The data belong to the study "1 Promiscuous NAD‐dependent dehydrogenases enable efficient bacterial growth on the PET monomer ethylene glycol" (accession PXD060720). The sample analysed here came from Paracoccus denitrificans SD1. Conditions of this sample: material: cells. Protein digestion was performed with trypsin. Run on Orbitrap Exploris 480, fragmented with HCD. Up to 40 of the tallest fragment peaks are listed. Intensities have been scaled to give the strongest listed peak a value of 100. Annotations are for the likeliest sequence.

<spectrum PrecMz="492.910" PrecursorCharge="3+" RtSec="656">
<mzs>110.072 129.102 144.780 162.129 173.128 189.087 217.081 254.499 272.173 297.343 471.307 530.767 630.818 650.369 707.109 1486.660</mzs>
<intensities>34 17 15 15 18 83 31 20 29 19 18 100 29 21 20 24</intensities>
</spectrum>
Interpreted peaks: H immonium at 110.072, a2 at 189.087, b2 at 217.081, y2 at 272.173, y10(2+) at 530.767, y12(2+) at 630.818, y6 at 650.369
Best hit: SETVASDHVAAHPR
Estimated confidence: probable
Calculated monoisotopic mass: 1475.7117 Da
Matched intensity: 67%
Bonds covered: 4 of 13
Protein match: Amino acid/amide ABC transporter membrane protein 2, HAAT family (Pden_1713, A1B2R6)
Protein positions: 5-18
Organism: Paracoccus denitrificans
Measured neutral mass: 1475.708 Da
Stretches of unproven order: S1-E2, T3-V4, A5-H8, V9-H12, P13-R14